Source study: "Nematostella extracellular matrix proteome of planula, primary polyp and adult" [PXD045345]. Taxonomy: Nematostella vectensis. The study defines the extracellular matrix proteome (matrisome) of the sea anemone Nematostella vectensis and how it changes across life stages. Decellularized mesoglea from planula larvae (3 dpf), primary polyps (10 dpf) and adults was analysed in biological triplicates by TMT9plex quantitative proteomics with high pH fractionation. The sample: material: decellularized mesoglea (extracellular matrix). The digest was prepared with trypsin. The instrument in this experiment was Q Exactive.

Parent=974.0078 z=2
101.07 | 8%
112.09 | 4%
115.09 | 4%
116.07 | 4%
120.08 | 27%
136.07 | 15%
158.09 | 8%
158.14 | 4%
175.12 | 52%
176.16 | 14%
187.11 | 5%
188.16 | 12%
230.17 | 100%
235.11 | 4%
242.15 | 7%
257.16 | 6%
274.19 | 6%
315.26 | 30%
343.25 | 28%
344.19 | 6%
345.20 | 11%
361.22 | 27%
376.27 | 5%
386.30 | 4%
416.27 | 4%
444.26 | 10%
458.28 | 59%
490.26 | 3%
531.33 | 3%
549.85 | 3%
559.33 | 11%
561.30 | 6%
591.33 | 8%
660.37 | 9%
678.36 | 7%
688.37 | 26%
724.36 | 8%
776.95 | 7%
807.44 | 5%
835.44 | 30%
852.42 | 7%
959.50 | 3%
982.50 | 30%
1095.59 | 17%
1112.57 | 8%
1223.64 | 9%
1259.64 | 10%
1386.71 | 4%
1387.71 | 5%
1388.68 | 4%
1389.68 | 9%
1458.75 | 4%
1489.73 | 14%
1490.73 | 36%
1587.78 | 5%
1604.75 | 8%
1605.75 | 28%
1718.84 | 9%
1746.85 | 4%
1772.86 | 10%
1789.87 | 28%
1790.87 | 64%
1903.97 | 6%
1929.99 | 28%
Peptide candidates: {"[+229.1629]-IDTEFFLQYAESVR": 0.99}
PTMs: a TMT 6/10/11-plex tag on the N-terminus; Molecular formula: C87[13C]4H136N19[15N]O27; Calculated monoisotopic mass: 1945.9988 Da; Mass error: +1.1 ppm; Intensity explained: 65%; From protein: Uncharacterized protein (NEMVEDRAFT_v1g234118, A7RKI8); Location: 119-132; Organism: Nematostella vectensis; Order taken from the database: none
Fragment ions:
- immonium Q, 101.07
- immonium R-NH3, 112.09
- immonium F, 120.08
- immonium Y, 136.07
- y1-NH3, 158.09
- y1, 175.12
- int SV, 187.11
- whole tag, 230.17
- int YA, 235.11
- int LQ, 242.15
- y2-NH3, 257.16
- y2, 274.19
- a1, 315.26
- b1, 343.25
- y3-NH3, 344.19
- y3, 361.22
- b2, 458.28
- y4, 490.26
- a3, 531.33
- b3, 559.33
- y5, 561.30
- a4, 660.37
- b4, 688.37
- y6, 724.36
- a5, 807.44
- b5, 835.44
- y7, 852.42
- b6, 982.50
- b7, 1095.59
- y9, 1112.57
- b8, 1223.64
- y10, 1259.64
- b9, 1386.71
- b9 isotope, 1387.71
- y11, 1388.68
- y12, 1489.73
- y13, 1604.75